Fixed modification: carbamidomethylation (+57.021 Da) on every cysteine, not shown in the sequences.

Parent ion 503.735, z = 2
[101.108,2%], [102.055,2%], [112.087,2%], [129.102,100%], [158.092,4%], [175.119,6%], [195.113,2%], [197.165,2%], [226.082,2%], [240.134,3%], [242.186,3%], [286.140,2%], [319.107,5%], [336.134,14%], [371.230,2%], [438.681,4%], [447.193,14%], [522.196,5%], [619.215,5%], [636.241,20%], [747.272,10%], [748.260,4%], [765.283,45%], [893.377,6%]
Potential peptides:
  IKEN[Deamidated]GECR: probable
Formula: C39H67N13O16S; Theoretical neutral mass: 1005.4549 Da; Share of listed intensity explained: 49%; Bond coverage: 4 of 7; Residues whose order the peaks leave open: N4-C7
Fragment ions:
| m/z | ion |
|---|---|
| 175.119 | y1 |
| 636.241 | y5 |
| 765.283 | y6 |
| 893.377 | y7 |
| 447.193 | y7 2+ |
| 242.186 | b2 |
| 371.230 | b3 |
| 158.092 | y1-NH3 |
| 619.215 | y5-NH3 |
| 747.272 | y6-H2O |
| 748.260 | y6-NH3 |
| 438.681 | y7-NH3 2+ |
| 101.108 | Imm-K |
| 102.055 | Imm-E |
| 112.087 | Imm-R-NH3 |

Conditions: The sample under study is from Rattus norvegicus. Sample conditions: method: nanoLC-MS/MS, data-dependent acquisition, label-free. Protease: trypsin.